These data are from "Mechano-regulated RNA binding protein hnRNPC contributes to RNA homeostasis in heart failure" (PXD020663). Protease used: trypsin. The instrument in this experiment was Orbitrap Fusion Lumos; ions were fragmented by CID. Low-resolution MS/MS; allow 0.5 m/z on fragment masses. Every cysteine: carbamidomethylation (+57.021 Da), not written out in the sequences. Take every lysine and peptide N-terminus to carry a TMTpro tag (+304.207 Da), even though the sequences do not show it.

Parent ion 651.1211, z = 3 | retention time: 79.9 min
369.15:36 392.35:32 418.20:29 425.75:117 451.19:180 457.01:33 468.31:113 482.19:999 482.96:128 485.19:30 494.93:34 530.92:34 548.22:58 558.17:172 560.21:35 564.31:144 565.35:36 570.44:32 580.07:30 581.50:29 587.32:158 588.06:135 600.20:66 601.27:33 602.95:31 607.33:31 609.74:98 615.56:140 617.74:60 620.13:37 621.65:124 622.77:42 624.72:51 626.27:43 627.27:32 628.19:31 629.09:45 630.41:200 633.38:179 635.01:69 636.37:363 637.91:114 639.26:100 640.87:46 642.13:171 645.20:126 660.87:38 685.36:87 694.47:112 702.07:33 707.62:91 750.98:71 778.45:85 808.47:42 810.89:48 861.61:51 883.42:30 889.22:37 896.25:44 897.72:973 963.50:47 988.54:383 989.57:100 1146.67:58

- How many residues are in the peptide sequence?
  The peptide is 9 residues long.

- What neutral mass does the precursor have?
  It comes to 1950.341 Da, via (m/z − 1.00728) × 3.

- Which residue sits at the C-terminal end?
  Lysine (K)

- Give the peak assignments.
  y1 +K (451.19); y2 +I (564.31); y4 +TI (778.45); y6 +PI (988.54); y6²⁺ (494.93); b2²⁺ +KL (425.75); b3 +I (963.50); b3²⁺ (482.19); b4²⁺ +P (530.92); b5²⁺ +I (587.32); b6²⁺ +T (637.91); b7²⁺ +I (694.47); b8²⁺ +I (750.98); b7-H2O²⁺ (685.36); parent-H2O³⁺ (645.20); y2 M+1 (565.35); y6 M+1 (989.57)

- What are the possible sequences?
  KLIPITIIK
Est. probability: 99%

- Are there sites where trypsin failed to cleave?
  1 missed, following K1.

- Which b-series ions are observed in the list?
  b2, b3, b4, b5, b6, b7 and b8.